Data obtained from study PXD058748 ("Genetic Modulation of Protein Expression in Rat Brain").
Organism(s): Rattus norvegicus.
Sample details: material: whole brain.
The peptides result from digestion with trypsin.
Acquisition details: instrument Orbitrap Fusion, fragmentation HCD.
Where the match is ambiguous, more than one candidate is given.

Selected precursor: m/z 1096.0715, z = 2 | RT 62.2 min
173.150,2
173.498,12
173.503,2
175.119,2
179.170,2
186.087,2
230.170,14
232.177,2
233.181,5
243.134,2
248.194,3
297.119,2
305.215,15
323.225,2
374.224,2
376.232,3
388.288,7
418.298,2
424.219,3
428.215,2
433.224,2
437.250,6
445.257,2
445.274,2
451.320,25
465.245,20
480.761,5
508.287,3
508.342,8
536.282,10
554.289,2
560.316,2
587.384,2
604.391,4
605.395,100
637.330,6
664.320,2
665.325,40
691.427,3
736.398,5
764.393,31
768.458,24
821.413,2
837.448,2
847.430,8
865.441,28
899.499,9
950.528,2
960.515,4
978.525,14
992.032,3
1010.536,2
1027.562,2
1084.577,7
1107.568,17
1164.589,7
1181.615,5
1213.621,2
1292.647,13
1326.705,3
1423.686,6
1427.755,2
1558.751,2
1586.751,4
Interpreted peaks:
186.087: internal GQ
243.134: internal LE
305.215: cleaved tag
428.215: internal LEGQ
437.250: a1+
451.320: y1+
465.245: b1+
508.287: a2+
508.342: y2+
536.282: b2+
587.384: y3-H2O+
605.395: y3+
637.330: a3+
665.325: b3+
736.398: a4+
764.393: b4+
768.458: y4+
837.448: a5+
847.430: b5-H2O+
865.441: b5+
899.499: y5+
950.528: a6+
960.515: b6-H2O+
978.525: b6+
1010.536: y6-NH3+
1027.562: y6+
1084.577: y7+
1107.568: b7+
1164.589: b8+
1213.621: y8+
1292.647: b9+
1326.705: y9+
1423.686: b10+
1427.755: y10+
1558.751: a11+
1586.751: b11+
Possible peptides:
* (tmtpro)-C(cam)AEVTLEGQMYPGK(tmtpro): 0.99
Modifications: a TMTpro tag on the N-terminus, carbamidomethylation on C1 and a TMTpro tag on K14 | Elemental formula: C83[13C]14H157N19[15N]4O29S2 | Calculated monoisotopic mass: 2190.1310 Da | Precursor mass error: -1.2 ppm | Matched intensity: 82% | Precursor neutral mass: 2190.128 Da